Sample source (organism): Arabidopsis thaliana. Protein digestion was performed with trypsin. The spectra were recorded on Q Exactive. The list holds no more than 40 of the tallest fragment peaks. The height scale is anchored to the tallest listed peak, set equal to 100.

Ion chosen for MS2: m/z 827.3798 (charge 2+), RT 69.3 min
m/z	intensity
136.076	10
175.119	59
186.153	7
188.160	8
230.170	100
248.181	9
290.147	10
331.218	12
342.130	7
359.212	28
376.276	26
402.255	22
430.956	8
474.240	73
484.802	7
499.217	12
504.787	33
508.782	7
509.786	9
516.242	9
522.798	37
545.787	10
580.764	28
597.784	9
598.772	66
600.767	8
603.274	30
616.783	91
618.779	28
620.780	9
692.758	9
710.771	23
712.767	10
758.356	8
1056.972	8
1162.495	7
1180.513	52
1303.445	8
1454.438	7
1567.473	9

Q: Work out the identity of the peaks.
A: 175.119: y1, 290.147: y2, 516.242: y4, 603.274: y5, 1180.513: y10, 359.212: b1, 474.240: b2, 499.217: y4-NH3, 1162.495: y10-H2O, 331.218: a1, 342.130: int(PED), 136.076: imm(Y), 230.170: whole tag

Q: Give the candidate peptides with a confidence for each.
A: [TMT6plex]-EDPSTYESPEDR
Confidence: confident, 99%

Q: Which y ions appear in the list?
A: y1, y2, y4, y5 and y10.